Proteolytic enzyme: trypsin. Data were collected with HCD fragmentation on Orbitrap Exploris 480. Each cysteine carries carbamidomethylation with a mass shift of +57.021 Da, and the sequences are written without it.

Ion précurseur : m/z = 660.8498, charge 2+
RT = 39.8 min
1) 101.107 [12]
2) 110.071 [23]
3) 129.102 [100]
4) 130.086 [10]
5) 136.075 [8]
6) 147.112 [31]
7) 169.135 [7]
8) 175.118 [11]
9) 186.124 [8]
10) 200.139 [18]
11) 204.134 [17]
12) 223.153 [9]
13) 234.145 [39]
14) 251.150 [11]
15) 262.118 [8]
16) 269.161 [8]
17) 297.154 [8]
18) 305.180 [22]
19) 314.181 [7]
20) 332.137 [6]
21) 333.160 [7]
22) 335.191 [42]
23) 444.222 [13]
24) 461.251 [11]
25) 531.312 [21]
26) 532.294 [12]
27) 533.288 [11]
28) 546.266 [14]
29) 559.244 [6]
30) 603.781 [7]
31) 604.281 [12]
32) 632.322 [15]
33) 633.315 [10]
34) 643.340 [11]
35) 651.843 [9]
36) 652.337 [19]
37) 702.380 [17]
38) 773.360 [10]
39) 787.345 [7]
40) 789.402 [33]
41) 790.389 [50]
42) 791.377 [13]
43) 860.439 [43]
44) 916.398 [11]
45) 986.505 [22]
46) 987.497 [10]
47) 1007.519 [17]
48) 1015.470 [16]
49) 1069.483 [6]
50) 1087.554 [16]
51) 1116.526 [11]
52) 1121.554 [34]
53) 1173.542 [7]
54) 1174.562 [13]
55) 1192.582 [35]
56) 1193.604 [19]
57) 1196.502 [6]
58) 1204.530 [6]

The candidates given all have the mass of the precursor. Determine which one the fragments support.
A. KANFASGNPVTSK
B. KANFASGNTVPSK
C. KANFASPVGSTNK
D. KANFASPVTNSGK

Final answer: A, KANFASGNPVTSK. Compare the matched b and y ions: 19 for A, 16 for B, 12 for C and 13 for D.

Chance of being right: 99%
Peak labels: 101.107 [a1], 129.102 [y1-H2O], 130.086 [y1-NH3], 147.112 [y1], 200.139 [b2], 234.145 [y2], 262.118 [int. NF], 297.154 [b3-NH3], 314.181 [b3], 335.191 [y3], 444.222 [b9 2+], 461.251 [b4], 531.312 [y5], 532.294 [b5], 651.843 [p-H2O 2+], 652.337 [p-NH3 2+], 702.380 [y7], 773.360 [b8-NH3], 789.402 [y8], 790.389 [b8], 860.439 [y9], 986.505 [b10], 1007.519 [y10], 1087.554 [b11], 1121.554 [y11], 1174.562 [b12], 1192.582 [y12]